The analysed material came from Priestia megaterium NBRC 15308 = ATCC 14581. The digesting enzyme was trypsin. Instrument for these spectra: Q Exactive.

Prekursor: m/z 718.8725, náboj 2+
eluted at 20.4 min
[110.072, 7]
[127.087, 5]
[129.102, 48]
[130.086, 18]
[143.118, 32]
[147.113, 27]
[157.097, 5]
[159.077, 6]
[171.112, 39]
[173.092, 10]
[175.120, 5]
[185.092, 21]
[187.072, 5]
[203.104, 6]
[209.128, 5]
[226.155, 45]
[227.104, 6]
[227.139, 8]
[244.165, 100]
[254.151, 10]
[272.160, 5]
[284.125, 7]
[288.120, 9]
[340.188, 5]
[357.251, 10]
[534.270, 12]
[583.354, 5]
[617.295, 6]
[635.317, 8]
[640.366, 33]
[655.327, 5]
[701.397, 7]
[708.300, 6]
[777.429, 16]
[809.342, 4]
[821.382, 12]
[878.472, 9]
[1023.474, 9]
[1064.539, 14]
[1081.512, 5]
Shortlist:
- VATTGETHGPELPK [0.99]
Chemical formula: C62H101N17O22
Calculated monoisotopic mass: 1435.7307 Da
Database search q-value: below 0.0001
Protein match: Glutamate--tRNA ligase (gltX, A0A0B6ADX5)
Protein positions: 453-466
Precursor neutral mass: 1435.730 Da
Peak labels:
[110.072, 7] [immonium H]
[127.087, 5] [?]
[129.102, 48] [y1-H2O]
[130.086, 18] [y1-NH3]
[143.118, 32] [a2]
[147.113, 27] [y1]
[157.097, 5] [?]
[159.077, 6] [int TG]
[171.112, 39] [b2]
[173.092, 10] [int AT]
[175.120, 5] [?]
[185.092, 21] [int TT-H2O]
[187.072, 5] [int GE]
[203.104, 6] [int TT]
[209.128, 5] [?]
[226.155, 45] [y2-H2O]
[227.104, 6] [int PE]
[227.139, 8] [y2-NH3]
[244.165, 100] [y2]
[254.151, 10] [b3-H2O]
[272.160, 5] [b3]
[284.125, 7] [int GPE]
[288.120, 9] [int TGE]
[340.188, 5] [int PEL]
[357.251, 10] [y3]
[534.270, 12] [?]
[583.354, 5] [y5]
[617.295, 6] [?]
[635.317, 8] [?]
[640.366, 33] [y6]
[655.327, 5] [?]
[701.397, 7] [?]
[708.300, 6] [?]
[777.429, 16] [y7]
[809.342, 4] [?]
[821.382, 12] [?]
[878.472, 9] [y8]
[1023.474, 9] [?]
[1064.539, 14] [y10]
[1081.512, 5] [?]